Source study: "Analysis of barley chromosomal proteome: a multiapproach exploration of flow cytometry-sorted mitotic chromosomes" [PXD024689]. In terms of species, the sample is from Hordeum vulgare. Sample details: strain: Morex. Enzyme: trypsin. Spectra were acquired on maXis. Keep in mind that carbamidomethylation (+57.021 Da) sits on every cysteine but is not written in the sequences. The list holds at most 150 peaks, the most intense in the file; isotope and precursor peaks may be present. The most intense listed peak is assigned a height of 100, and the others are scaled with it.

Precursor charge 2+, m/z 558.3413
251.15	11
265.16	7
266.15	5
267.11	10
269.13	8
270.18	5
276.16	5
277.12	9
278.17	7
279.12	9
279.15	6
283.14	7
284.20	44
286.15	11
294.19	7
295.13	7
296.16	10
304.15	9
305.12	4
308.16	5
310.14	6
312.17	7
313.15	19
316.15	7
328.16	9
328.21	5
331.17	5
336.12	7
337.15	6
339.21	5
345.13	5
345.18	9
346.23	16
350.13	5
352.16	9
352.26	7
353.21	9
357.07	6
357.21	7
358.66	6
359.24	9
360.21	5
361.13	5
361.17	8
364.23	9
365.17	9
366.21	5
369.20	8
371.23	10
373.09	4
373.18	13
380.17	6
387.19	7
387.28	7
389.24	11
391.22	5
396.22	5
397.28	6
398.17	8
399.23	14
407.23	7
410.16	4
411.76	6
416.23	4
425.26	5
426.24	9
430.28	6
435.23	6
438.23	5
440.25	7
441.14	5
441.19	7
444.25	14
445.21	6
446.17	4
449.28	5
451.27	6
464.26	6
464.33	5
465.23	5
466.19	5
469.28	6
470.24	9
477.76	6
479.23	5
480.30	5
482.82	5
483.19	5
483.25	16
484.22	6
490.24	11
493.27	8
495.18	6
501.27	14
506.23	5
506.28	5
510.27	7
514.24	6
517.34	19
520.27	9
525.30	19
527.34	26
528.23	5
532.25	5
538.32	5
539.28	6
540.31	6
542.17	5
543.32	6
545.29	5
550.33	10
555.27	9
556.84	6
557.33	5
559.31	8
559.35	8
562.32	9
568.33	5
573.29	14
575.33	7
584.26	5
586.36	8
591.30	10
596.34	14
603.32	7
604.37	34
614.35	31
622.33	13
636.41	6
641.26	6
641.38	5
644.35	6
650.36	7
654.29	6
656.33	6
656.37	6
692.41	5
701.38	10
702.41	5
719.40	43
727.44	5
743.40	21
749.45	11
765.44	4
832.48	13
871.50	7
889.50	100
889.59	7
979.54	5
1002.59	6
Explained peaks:
389.24,y3+
517.34,y4+
604.37,y5+
719.40,y6+
360.21,y6++
832.48,y7+
889.50,y8+
1002.59,y9+
284.20,b3+
397.28,b4+
727.44,b7+
371.23,y3-H2O+
586.36,y5-H2O+
871.50,y8-H2O+
411.76,b8-H2O++
316.15,internal LDS
373.18,internal GLDS
399.23,internal LGLD
444.25,internal LDSK
Possible sequences:
1. LLGLDSKLEK, 0.99
Modified residues: none; Calculated mass: 1114.6598 Da; Mass error: +7.4 ppm; Matched intensity: 27%; Bond coverage: 7 of 9; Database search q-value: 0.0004; Order not shown by the fragments: L8-K10